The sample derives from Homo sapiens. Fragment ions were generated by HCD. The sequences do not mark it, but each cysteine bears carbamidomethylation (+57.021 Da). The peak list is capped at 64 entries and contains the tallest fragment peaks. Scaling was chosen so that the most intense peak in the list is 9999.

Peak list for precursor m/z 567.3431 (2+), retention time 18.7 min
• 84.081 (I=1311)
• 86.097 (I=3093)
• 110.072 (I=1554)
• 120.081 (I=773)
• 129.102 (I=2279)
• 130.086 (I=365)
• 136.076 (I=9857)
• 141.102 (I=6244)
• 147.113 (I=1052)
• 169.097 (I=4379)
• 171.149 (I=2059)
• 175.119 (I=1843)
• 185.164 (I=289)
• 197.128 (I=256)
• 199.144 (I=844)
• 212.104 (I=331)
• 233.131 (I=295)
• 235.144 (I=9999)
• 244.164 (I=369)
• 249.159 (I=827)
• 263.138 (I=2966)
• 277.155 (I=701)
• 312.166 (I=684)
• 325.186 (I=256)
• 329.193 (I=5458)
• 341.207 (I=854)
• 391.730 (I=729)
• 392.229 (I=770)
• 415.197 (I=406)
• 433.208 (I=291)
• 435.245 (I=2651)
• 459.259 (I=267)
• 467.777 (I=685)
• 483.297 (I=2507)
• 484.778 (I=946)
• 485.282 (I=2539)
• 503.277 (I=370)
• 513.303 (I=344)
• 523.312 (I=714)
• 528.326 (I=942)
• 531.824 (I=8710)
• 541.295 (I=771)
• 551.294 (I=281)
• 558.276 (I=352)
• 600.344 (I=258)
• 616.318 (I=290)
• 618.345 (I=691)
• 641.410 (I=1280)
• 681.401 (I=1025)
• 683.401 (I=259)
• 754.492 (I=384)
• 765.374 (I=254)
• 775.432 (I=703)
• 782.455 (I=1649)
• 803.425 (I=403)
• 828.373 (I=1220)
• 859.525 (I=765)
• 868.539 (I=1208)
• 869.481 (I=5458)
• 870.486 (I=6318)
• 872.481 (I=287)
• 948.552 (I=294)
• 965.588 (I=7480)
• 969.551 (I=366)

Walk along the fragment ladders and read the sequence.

The neutral mass is 1132.672 Da for the 2+ precursor at m/z 567.3431.

Take water plus a proton (19.018) as the start and read the y series from the C-terminus:
y1 147.113: +128.095 = K
y2 244.164: +97.051 = P
y4 528.326: +284.162 = a gap, perhaps Q + R
y5 641.410: +113.084 = L/I
y6 754.492: +113.082 = L/I
y7 868.539: +114.047 = N
y8 965.588: +97.049 = P
Between the last y ion and the whole peptide (MH+): 168.09 = a gap, perhaps A + P

That gives (168.09 Da)PNLL(284.162 Da)PK; these steps do not settle the rest. L = Leu or Ile.

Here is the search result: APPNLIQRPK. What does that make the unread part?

AP accounts for the 168.09 gap (calc. 168.090).
QR accounts for the 284.162 gap (calc. 284.160).
The peptide's calculated mass is 1132.672 Da.

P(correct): 99%
Labelled peaks: 84.08 -> Imm-K-NH3, 86.10 -> Imm-L/I, 129.10 -> y1-H2O, 130.09 -> y1-NH3, 141.10 -> a2, 147.11 -> y1, 169.10 -> b2, 244.16 -> y2, 325.19 -> int(PNL), 483.30 -> y8(2+), 485.28 -> b9-H2O(2+), 523.31 -> y9-NH3(2+), 528.33 -> y4, 531.82 -> y9(2+), 641.41 -> y5, 754.49 -> y6, 868.54 -> y7, 965.59 -> y8